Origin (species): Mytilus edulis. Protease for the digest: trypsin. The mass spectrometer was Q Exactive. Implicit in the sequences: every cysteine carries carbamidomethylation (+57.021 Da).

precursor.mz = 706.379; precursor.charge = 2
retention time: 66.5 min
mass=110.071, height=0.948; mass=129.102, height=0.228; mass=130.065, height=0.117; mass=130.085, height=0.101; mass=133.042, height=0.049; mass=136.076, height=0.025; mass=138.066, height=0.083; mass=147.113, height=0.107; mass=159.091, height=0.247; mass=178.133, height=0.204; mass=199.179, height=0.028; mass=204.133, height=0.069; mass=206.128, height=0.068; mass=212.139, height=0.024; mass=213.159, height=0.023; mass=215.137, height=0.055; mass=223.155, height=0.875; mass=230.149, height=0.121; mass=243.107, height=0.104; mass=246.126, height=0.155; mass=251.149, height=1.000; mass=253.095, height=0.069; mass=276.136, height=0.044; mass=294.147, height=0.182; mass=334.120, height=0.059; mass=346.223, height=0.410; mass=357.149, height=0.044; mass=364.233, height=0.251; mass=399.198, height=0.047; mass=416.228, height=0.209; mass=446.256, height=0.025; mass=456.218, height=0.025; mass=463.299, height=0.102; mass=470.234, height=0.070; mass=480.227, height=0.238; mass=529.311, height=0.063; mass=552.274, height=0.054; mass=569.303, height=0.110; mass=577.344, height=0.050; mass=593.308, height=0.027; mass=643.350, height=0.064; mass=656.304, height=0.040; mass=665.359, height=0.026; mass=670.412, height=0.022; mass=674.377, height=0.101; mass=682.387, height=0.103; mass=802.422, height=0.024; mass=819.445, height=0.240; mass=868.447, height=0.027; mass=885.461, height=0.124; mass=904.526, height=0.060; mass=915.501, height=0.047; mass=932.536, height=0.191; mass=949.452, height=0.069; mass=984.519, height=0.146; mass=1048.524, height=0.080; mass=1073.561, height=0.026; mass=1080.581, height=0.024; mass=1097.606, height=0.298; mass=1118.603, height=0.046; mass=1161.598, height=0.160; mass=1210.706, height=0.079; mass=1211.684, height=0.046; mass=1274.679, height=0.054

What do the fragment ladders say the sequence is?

From precursor m/z 706.379 and charge 2+, the neutral mass comes to 1410.743 Da.

y series, read from the C-terminus, beginning at water plus a proton (19.018):
y1 147.113: +128.095 = K
y2 294.147: +147.034 = M(+15.99)
y3 480.227: +186.080 = W
y4 593.308: +113.081 = L/I
y? 949.452: +356.144 = a gap (residues unknown)
y? 1048.524: +99.072 = V
y? 1161.598: +113.074 = L/I
y? 1274.679: +113.081 = L/I
Last y ion to whole peptide (MH+): 137.07 = H

For the b series, read from the N-terminus and start from a proton (1.007):
b2 251.149: +250.142 = a gap, perhaps H + L/I
b3 364.233: +113.084 = L/I
b4 463.299: +99.066 = V
b5 577.344: +114.045 = N
b7 819.445: +242.101 = a gap, perhaps N + Q
b8 932.536: +113.091 = L/I
b9 1118.603: +186.067 = W
How far from the last b ion to MH+ minus water? 275.14 = a gap, perhaps F + Q, or K + M(+15.99)

Combined: HLLVN<242.101>LWM[+15.9949]K. These steps give only the mass of each gap. Leu and Ile weigh the same, so both are written L.

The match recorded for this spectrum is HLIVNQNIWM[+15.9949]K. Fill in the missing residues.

The gap of 242.101 is QN, calculated 242.102.
The whole peptide comes to 1410.744 Da, against 1410.743 measured.

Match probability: 99%
Assigned peaks:
y_1	147.113
y_2	294.147
y_3	480.227
y_4	593.308
y_7	949.452
y_8	1048.524
y_9	1161.598
y_10	1274.679
b_2	251.149
b_3	364.233
b_4	463.299
b_5	577.344
b_7	819.445
b_8	932.536
b_9	1118.603
y_1-H2O	129.102
y_1-NH3	130.085
y_2-CH4SO	230.149
y_2-H2O	276.136
y_3-CH4SO	416.228
y_4-CH4SO	529.311
y_5-CH4SO	643.350
y_7-CH4SO	885.461
y_8-CH4SO	984.519
y_9-CH4SO	1097.606
b_3-H2O	346.223
b_7-NH3	802.422
b_8-NH3	915.501
a_2	223.155
parent-CH4SO^2	674.377
internal IV	213.159
internal NQ	243.107
internal WM[+15.9949]	334.120
internal NQN	357.149
internal VNQN	456.218
internal NQNI	470.234
imm. H	110.071
imm. W	159.091